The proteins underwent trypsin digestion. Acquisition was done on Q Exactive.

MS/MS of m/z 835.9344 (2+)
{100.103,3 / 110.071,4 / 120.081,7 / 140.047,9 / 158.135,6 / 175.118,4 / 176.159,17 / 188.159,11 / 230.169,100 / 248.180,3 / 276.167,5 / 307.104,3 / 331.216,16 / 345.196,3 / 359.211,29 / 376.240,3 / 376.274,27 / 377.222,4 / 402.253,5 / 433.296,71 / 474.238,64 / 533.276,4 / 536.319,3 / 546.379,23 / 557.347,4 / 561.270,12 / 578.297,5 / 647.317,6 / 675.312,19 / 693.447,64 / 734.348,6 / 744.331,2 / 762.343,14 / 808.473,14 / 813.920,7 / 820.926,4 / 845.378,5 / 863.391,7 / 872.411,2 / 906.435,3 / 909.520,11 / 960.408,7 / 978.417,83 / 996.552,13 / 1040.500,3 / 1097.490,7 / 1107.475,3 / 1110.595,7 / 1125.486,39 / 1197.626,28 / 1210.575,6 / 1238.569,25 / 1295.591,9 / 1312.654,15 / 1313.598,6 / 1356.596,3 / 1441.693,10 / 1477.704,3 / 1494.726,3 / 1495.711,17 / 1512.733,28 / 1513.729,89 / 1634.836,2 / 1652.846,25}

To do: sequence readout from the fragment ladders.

Precursor neutral mass is 1669.854 Da (m/z 835.9344, charge state 2+).

y ladder from the C-terminus, baseline water + proton = 19.018:
y1 376.274: +357.256 = K(+229.16)
y2 433.296: +57.022 = G
y3 546.379: +113.083 = L/I
y4 693.447: +147.068 = F
y5 808.473: +115.026 = D
y6 909.520: +101.047 = T
y7 996.552: +87.032 = S
y8 1110.595: +114.043 = N
y9 1197.626: +87.031 = S
y10 1312.654: +115.028 = D
Interval from the last y ion to the full peptide (MH+): 358.21 = E with the terminal +229.16

Series: b; read from: N-terminus; start: a proton (1.007):
b1 359.211: +358.204 = E with the terminal +229.16
b2 474.238: +115.027 = D
b3 561.270: +87.032 = S
b4 675.312: +114.042 = N
b5 762.343: +87.031 = S
b6 863.391: +101.048 = T
b7 978.417: +115.026 = D
b8 1125.486: +147.069 = F
b9 1238.569: +113.083 = L/I
b10 1295.591: +57.022 = G
Last b ion to MH+ minus water: 357.26 = K(+229.16)

The spectrum is assigned to [TMT6plex]-EDSNSTDFIGK[TMT6plex], calculated mass 1669.856 Da. Caveat: nothing in these steps tells L from I.

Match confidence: almost certain, 99%
Explained peaks: imm. F (120.081), whole tag (230.169), a1 (331.216), b1 (359.211), y1 (376.274), y2 (433.296), b2 (474.238), a3 (533.276), y3 (546.379), b3 (561.270), a4 (647.317), b4 (675.312), y4 (693.447), a5 (734.348), b5-H2O (744.331), b5 (762.343), y5 (808.473), b6-H2O (845.378), b6 (863.391), y6 (909.520), b7-H2O (960.408), b7 (978.417), y7 (996.552), a8 (1097.490), b8-H2O (1107.475), y8 (1110.595), b8 (1125.486), y9 (1197.626), a9 (1210.575), b9 (1238.569), b10 (1295.591), y10 (1312.654)